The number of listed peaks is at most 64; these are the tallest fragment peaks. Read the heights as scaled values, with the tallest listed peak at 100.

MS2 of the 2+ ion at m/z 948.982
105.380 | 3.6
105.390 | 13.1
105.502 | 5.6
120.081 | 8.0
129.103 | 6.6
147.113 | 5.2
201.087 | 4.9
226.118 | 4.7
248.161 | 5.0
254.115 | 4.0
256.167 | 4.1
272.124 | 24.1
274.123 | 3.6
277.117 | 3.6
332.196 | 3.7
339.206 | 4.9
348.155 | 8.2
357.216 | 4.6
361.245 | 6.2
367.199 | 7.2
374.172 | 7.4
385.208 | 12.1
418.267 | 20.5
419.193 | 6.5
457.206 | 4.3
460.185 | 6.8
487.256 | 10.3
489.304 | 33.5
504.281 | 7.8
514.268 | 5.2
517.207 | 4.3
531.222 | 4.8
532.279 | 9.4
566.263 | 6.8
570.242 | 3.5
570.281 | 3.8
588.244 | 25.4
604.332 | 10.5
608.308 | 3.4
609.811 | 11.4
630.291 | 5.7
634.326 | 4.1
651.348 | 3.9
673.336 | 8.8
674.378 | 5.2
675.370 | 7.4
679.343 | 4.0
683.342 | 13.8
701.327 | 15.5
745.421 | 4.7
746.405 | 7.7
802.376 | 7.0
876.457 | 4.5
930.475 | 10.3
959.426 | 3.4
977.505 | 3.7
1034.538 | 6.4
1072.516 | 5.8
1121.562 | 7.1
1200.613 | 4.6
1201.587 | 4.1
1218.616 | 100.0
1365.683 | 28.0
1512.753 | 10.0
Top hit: EAALFFPSGTMANQTAIK
Probability correct: 99%
Modifications: none | Formula: C85H133N21O26S | Theoretical neutral mass: 1895.9451 Da | Intensity explained: 53% | Cleavages seen: 12 of 17 | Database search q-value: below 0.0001 | Protein: Threonine aldolase (Celly_2715, F0RAG9) | Position in protein: 51-68 | Taxon: Cellulophaga lytica | Stretches of unproven order: E1-A2, N13-I17
Ion assignments: Imm-F 120.081 | y1-H2O 129.103 | y1 147.113 | b2 201.087 | b3-H2O 254.115 | int AAL 256.167 | b3 272.124 | int ALF 332.196 | a4 357.216 | b4-H2O 367.199 | b4 385.208 | a5 504.281 | b5-H2O 514.268 | b5 532.279 | y12^2 609.811 | a6 651.348 | y6 674.378 | b6 679.343 | y13^2 683.342 | y7 745.421 | y8 876.457 | y9 977.505 | y10 1034.538 | y11 1121.562 | y12-H2O 1200.613 | y12-NH3 1201.587 | y12 1218.616 | y13 1365.683 | y14 1512.753

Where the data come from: Organisms in this study: Cellulophaga lytica and Pseudosulfitobacter pseudonitzschiae. The sample: material: cells from agar colonies; medium: RMAR agar (1.2% agar). Proteolysis was carried out with trypsin. The instrument was Orbitrap Exploris 480, and the fragmentation method was HCD.